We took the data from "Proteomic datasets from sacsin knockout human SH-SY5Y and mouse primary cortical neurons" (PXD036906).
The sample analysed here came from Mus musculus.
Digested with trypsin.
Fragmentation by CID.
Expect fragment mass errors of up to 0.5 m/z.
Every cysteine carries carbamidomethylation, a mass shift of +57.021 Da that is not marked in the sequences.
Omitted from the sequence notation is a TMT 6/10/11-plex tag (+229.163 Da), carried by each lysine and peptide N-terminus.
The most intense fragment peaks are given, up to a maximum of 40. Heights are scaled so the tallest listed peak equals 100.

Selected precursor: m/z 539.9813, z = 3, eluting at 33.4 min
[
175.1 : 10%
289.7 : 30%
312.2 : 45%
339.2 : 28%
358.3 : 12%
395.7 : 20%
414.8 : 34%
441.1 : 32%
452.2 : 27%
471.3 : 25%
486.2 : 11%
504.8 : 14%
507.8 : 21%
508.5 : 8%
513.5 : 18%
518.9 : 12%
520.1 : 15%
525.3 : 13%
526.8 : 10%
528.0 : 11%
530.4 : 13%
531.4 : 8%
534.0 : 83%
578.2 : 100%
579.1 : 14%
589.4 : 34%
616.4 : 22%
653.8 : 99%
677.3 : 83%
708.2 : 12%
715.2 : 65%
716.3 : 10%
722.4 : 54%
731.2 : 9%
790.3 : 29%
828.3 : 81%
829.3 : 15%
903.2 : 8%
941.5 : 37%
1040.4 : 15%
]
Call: TVEGVLIVHEHR [99%]
Calculated monoisotopic mass: 1616.9201 Da
Precursor error: +1.2 ppm
Bond coverage: 9 of 11
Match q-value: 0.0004
Taxon: Mus musculus
Stretches of unproven order: T1-E3
Peak identities: 175.1 (y1), 312.2 (y2), 441.1 (y3), 578.2 (y4), 289.7 (y4²⁺), 677.3 (y5), 339.2 (y5²⁺), 790.3 (y6), 395.7 (y6²⁺), 903.2 (y7), 452.2 (y7²⁺), 530.4 (y9²⁺), 616.4 (b4), 715.2 (b5), 358.3 (b5²⁺), 828.3 (b6), 414.8 (b6²⁺), 941.5 (b7), 471.3 (b7²⁺), 1040.4 (b8), 589.4 (b9²⁺), 653.8 (b10²⁺), 722.4 (b11²⁺), 534.0 (prec-H2O³⁺), 579.1 (y4+i), 716.3 (b5+i), 829.3 (b6+i)